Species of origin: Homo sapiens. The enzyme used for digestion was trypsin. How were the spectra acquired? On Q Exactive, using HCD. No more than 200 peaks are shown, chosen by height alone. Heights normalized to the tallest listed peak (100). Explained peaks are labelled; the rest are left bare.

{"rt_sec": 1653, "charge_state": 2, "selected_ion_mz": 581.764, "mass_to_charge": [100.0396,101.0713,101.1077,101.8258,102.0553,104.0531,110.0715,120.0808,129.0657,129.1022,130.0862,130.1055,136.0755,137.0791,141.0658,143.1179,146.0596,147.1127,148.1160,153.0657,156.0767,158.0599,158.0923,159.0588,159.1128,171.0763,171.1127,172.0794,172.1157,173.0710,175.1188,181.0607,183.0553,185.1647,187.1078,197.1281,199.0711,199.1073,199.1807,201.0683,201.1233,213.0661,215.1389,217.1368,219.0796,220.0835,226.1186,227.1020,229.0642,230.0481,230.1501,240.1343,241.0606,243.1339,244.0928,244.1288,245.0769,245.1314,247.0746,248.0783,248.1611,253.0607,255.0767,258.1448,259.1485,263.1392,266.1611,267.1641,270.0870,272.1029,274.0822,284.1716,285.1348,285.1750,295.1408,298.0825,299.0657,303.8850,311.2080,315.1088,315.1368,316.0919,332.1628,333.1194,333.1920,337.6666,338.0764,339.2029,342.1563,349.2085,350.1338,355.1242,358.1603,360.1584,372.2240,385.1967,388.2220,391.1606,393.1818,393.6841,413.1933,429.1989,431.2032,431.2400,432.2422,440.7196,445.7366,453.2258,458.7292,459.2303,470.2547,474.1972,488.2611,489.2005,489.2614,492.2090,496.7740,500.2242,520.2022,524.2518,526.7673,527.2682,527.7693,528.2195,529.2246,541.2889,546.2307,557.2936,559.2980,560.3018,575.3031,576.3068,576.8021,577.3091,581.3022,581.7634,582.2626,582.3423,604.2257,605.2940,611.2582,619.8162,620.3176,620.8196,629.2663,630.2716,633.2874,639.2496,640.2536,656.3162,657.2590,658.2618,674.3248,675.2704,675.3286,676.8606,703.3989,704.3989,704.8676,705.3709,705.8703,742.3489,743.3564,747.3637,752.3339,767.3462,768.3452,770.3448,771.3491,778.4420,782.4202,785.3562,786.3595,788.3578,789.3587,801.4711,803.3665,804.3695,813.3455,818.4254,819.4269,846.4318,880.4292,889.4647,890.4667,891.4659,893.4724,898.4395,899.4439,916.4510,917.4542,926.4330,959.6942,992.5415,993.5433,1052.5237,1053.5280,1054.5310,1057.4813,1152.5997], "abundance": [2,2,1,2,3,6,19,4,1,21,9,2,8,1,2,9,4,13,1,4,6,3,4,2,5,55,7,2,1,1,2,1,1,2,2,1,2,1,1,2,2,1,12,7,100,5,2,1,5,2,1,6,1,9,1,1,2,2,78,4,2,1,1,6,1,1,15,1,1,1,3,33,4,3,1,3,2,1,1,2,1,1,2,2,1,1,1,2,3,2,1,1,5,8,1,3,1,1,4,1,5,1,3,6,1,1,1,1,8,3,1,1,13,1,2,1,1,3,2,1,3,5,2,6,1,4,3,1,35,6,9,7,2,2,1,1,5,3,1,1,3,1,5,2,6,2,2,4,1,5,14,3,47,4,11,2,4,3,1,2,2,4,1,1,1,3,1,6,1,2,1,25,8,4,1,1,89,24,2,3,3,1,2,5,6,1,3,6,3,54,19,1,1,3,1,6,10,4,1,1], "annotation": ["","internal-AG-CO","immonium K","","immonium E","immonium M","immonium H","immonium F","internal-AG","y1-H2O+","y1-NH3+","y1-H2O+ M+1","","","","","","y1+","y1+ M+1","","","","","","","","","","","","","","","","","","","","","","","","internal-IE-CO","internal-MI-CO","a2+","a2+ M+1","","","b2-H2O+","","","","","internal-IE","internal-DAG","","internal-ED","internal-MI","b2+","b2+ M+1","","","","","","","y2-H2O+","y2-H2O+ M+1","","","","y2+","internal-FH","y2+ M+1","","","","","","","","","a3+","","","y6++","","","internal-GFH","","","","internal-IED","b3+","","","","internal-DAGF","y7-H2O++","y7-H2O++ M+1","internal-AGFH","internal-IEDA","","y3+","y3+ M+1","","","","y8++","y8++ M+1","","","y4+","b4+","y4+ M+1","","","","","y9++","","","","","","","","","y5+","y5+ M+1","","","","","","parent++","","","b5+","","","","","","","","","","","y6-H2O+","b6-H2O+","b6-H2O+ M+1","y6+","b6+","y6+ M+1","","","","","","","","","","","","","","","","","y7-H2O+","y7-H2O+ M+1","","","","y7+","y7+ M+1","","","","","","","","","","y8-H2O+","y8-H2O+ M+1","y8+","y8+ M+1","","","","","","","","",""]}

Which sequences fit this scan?
  DMIEDAGFHK | 99%

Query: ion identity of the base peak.
Ion: a2+. m/z: 219.0796. Corresponds to the first 2 residues (DM), charge 1+, minus CO.

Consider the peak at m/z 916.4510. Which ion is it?
The signal at m/z 916.4510 is annotated y8+: the last 8 residues (IEDAGFHK), charge 1+.

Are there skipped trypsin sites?
The peptide contains none.